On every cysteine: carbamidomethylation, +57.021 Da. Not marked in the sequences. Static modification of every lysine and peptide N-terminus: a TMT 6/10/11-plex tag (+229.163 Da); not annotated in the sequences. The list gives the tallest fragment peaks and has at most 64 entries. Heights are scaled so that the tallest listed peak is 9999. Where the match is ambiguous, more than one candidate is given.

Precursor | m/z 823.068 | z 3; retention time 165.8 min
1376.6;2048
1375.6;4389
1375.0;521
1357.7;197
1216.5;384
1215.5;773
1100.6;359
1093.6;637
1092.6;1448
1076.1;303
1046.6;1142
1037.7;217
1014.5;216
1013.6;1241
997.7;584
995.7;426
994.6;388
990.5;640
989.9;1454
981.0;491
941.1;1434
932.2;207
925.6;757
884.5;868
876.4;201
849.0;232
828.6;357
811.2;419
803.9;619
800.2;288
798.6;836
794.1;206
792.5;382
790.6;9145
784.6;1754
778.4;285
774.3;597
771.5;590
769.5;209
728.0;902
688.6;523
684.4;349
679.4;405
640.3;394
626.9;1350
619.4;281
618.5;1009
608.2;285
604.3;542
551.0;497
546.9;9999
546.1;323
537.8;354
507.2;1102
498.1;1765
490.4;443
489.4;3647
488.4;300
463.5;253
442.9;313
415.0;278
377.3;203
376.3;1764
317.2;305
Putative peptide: SPPEMLESDCPS[Phospho]PLELK, almost certain
Modifications: phosphorylation on S12
Formula: C98[13C]8H174N21[15N]2O37PS2
Calculated monoisotopic mass: 2466.1829 Da
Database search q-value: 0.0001
Source protein: Dual specificity calcium/calmodulin-dependent 3',5'-cyclic nucleotide phosphodiesterase 1B (Pde1b, Q01065)
Measured neutral mass: 2466.182 Da
Order not fixed by the main ion series: P2-E4, P11-S12, P13-L14
Peak labels: 317.2 = b1; 376.3 = y1; 377.3 = y1 iso1; 489.4 = y2; 490.4 = y2 iso1; 498.1 = y7-98^2 or y6^2; 507.2 = b7^2; 546.9 = y7^2; 618.5 = y3; 619.4 = y3 iso1; 626.9 = y8^2; 640.3 = b4; 684.4 = y9^2; 728.0 = y10^2 or b11-18^2; 790.6 = prec-98^3; 792.5 = y11^2; 828.6 = y5; 849.0 = y12^2; 876.4 = b14-98^2; 884.5 = b6; 925.6 = b14^2; 941.1 = b15-98^2; 989.9 = b15^2; 994.6 = y7-98; 997.7 = b16-98^2; 1013.6 = b7; 1014.5 = b7 iso1; 1046.6 = b16^2; 1076.1 = y16^2; 1092.6 = y7; 1093.6 = y7 iso1; 1100.6 = b8; 1215.5 = b9; 1216.5 = b9 iso1; 1357.7 = b10-18; 1375.6 = b10; 1376.6 = b10 iso1

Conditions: Sample source (organism): Mus musculus. Recorded for this sample: material: striatum; treatment: L-DOPA; extract: phosphopeptide enrichment (Fe-NTA). The enzyme used for digestion was trypsin. Tandem mass spectra were obtained on Orbitrap Fusion by means of CID fragmentation. MS2 resolution: low (0.5 m/z tolerance).